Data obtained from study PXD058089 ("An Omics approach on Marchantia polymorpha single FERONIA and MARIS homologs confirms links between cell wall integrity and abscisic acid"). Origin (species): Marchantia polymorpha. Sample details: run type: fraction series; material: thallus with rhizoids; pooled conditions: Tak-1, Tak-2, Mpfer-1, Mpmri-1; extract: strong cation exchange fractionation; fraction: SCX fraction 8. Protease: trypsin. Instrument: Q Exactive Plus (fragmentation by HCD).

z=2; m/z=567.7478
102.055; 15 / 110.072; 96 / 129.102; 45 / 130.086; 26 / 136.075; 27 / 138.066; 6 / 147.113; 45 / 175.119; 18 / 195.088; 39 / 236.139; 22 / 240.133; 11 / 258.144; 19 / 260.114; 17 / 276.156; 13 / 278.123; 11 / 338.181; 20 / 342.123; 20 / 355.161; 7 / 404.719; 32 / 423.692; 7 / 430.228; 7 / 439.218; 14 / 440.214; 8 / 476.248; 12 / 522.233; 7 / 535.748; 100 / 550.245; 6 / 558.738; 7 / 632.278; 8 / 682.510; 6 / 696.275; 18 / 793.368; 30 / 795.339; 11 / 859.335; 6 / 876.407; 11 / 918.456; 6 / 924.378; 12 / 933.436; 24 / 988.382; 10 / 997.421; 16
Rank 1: HGM(+15.99)PQEYEK - 99%
Modified residues: oxidation on M3
Chemical formula: C48H71N13O17S
Cleavages seen: 6 of 8
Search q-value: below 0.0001
Identified fragments:
147.113  y1
276.156  y2
439.218  y3
793.368  y6
997.421  y8
195.088  b2
342.123  b3
696.275  b6
859.335  b7
988.382  b8
129.102  y1-H2O
130.086  y1-NH3
258.144  y2-H2O
550.245  y4-H2O
876.407  y7-CH4SO
933.436  y8-CH4SO
278.123  b3-CH4SO
632.278  b6-CH4SO
795.339  b7-CH4SO
924.378  b8-CH4SO
535.748  precursor-CH4SO^2
558.738  precursor-H2O^2
355.161  int. PQE
102.055  imm. E
110.072  imm. H
136.075  imm. Y